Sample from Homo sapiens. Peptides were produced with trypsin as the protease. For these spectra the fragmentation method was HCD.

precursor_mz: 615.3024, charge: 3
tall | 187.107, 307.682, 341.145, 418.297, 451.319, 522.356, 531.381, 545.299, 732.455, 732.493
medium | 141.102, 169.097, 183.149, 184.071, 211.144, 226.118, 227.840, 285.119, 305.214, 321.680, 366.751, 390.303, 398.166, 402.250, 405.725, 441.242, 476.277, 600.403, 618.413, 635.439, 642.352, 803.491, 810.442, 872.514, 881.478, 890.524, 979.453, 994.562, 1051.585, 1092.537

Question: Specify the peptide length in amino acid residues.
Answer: It has 16 residues.

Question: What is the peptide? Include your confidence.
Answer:
  (tmtpro)-GNS(ph)PPAALGPQDPAPA (99%)

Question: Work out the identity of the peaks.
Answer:
m/z 187.107: y2
m/z 476.277: b2
m/z 979.453: b7
m/z 1092.537: b8
m/z 169.097: y2-18
m/z 545.299: b3-98
m/z 642.352: b4-98
m/z 810.442: b6-98
m/z 881.478: b7-98
m/z 994.562: b8-98
m/z 1051.585: b9-98
m/z 341.145: internal PQD
m/z 398.166: internal GPQD
m/z 305.214: intact tag

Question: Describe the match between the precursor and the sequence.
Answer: The deviation from the calculated m/z of 615.3019 is +0.9 ppm.

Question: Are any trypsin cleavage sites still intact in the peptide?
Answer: Count: 0.